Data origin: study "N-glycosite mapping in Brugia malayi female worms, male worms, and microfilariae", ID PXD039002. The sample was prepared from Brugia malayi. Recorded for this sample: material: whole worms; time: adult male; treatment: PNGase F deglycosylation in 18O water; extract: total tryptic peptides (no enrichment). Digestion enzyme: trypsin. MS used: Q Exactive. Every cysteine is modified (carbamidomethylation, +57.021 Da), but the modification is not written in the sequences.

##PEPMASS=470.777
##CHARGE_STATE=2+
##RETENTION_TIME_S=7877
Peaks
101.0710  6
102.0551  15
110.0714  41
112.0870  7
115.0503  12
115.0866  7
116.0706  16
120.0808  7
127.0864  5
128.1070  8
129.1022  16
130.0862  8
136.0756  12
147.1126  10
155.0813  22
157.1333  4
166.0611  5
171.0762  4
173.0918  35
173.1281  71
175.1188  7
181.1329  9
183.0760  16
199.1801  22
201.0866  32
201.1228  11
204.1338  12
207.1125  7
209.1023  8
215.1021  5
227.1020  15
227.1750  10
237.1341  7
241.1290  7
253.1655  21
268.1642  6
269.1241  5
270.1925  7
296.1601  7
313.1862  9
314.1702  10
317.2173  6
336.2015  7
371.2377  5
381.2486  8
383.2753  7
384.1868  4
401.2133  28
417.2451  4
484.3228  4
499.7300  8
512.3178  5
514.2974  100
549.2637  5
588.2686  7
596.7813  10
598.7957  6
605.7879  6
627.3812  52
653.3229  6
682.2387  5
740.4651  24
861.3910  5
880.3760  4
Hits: {"EALILREP": "very high, 99%"}
Modified residues: none | Monoisotopic mass: 939.5389 Da | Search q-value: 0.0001 | Neutral mass: 939.539 Da
Fragment annotation:
102.0551,a1+
112.0870,imm R-NH3
116.0706,y1+
173.0918,a2+
183.0760,b2-H2O+
199.1801,LI-CO internal
201.0866,b2+
227.1020,y2-H2O+
227.1750,LI internal
270.1925,LR internal
296.1601,b3-H2O+
314.1702,b3+
383.2753,ILR internal
384.1868,y3-NH3+
401.2133,y3+
512.3178,ILRE internal
514.2974,y4+
627.3812,y5+
740.4651,y6+